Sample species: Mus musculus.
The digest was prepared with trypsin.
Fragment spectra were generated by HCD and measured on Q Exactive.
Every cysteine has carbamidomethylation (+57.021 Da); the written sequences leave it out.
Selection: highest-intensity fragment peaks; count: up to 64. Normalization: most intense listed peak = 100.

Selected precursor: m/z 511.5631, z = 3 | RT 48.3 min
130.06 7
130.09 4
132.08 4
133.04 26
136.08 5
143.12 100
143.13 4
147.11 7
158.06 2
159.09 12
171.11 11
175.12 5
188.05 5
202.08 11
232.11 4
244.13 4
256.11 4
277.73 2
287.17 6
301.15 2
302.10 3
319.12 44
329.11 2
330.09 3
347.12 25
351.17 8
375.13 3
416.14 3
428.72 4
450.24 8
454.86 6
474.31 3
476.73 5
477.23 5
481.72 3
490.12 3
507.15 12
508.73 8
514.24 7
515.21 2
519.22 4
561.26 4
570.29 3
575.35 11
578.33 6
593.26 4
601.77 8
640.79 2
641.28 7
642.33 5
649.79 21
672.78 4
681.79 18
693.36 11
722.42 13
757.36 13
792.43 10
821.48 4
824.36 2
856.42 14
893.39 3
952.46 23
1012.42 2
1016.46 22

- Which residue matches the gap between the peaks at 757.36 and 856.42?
  The step is 99.06; valine (V) has residue mass 99.07 and matches it.

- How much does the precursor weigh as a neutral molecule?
  The calculation (m/z − 1.00728) × 3 returns 1531.667 Da.

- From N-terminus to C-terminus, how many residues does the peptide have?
  It contains 12 residues.

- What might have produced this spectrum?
  GICWCVDKYGM[Oxidation]K
ID confidence: 0.99

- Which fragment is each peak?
  y1-NH3 130.09; immonium C(cam) 133.04; immonium Y 136.08; a2 143.12; y1 147.11; immonium W 159.09; b2 171.11; internal-DK 244.13; y3-CH4SO 287.17; internal-CW-CO 319.12; internal-CW 347.12; y3 351.17; internal-CVD 375.13; y7++ 428.72; y4-CH4SO 450.24; y10+++ 454.86; y8-CH4SO++ 476.73; y8-CH4SO++ M+1 477.23; internal-CWC 507.15; y8++ 508.73; y4 514.24; y5-CH4SO 578.33; y9-NH3++ 593.26; y9++ 601.77; y5 642.33; y10-CH4SO++ 649.79; y10-H2O++ 672.78; y10++ 681.79; y6-CH4SO 693.36; y6 757.36; y7-CH4SO 792.43; y7 856.42; y8-CH4SO 952.46; y8 1016.46